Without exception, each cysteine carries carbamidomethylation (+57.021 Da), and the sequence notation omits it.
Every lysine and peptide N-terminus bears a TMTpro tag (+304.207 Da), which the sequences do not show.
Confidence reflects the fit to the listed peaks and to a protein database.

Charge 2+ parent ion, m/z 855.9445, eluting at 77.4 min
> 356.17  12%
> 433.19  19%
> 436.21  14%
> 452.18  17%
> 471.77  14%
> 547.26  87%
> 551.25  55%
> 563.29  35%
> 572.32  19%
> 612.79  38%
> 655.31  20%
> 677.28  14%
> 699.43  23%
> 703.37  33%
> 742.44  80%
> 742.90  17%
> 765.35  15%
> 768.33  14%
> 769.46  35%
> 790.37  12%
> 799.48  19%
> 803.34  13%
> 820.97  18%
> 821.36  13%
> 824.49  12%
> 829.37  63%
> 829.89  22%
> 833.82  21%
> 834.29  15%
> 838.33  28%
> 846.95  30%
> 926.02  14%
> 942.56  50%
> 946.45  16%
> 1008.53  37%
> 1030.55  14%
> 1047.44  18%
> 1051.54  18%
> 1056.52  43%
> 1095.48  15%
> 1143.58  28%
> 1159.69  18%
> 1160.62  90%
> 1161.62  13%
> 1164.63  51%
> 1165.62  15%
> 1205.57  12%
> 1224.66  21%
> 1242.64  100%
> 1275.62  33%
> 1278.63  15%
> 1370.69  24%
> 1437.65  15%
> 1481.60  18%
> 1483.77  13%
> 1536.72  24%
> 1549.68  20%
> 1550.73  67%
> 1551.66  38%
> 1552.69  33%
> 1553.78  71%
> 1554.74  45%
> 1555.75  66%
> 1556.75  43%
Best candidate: MDLTNESWGVVR (high)
Precursor mass error: +0.8 ppm | Share of listed intensity explained: 24% | Bonds covered: 8 of 11 | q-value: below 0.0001 | Organism: Streptomyces formicae | Precursor neutral mass: 1709.874 Da | Order not fixed by the main ion series: N5-E6, W8-V10
Peak assignments:
> 356.17  12% y3-NH3
> 433.19  19% unassigned
> 436.21  14% b1
> 452.18  17% unassigned
> 471.77  14% unassigned
> 547.26  87% unassigned
> 551.25  55% b2
> 563.29  35% unassigned
> 572.32  19% unassigned
> 612.79  38% unassigned
> 655.31  20% unassigned
> 677.28  14% unassigned
> 699.43  23% unassigned
> 703.37  33% y6
> 742.44  80% unassigned
> 742.90  17% unassigned
> 765.35  15% b4
> 768.33  14% unassigned
> 769.46  35% unassigned
> 790.37  12% unassigned
> 799.48  19% unassigned
> 803.34  13% unassigned
> 820.97  18% unassigned
> 821.36  13% unassigned
> 824.49  12% unassigned
> 829.37  63% unassigned
> 829.89  22% unassigned
> 833.82  21% unassigned
> 834.29  15% unassigned
> 838.33  28% unassigned
> 846.95  30% p-H2O(2+)
> 926.02  14% unassigned
> 942.56  50% unassigned
> 946.45  16% y8
> 1008.53  37% b6
> 1030.55  14% y9-NH3
> 1047.44  18% y9
> 1051.54  18% unassigned
> 1056.52  43% unassigned
> 1095.48  15% b7
> 1143.58  28% y10-NH3
> 1159.69  18% unassigned
> 1160.62  90% y10
> 1161.62  13% y10 13C
> 1164.63  51% unassigned
> 1165.62  15% unassigned
> 1205.57  12% unassigned
> 1224.66  21% unassigned
> 1242.64  100% unassigned
> 1275.62  33% y11
> 1278.63  15% unassigned
> 1370.69  24% unassigned
> 1437.65  15% b10
> 1481.60  18% unassigned
> 1483.77  13% unassigned
> 1536.72  24% b11
> 1549.68  20% unassigned
> 1550.73  67% unassigned
> 1551.66  38% unassigned
> 1552.69  33% unassigned
> 1553.78  71% unassigned
> 1554.74  45% unassigned
> 1555.75  66% unassigned
> 1556.75  43% unassigned

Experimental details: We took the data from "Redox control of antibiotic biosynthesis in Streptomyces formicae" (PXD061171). The sample originates from Streptomyces formicae. Sample conditions: material: whole-cell biomass; medium: SFM agar; time: 5 days growth. The proteins had been digested by trypsin. Spectra were acquired by CID fragmentation; the instrument was Orbitrap Eclipse. Low-resolution MS/MS; allow 0.5 m/z on fragment masses.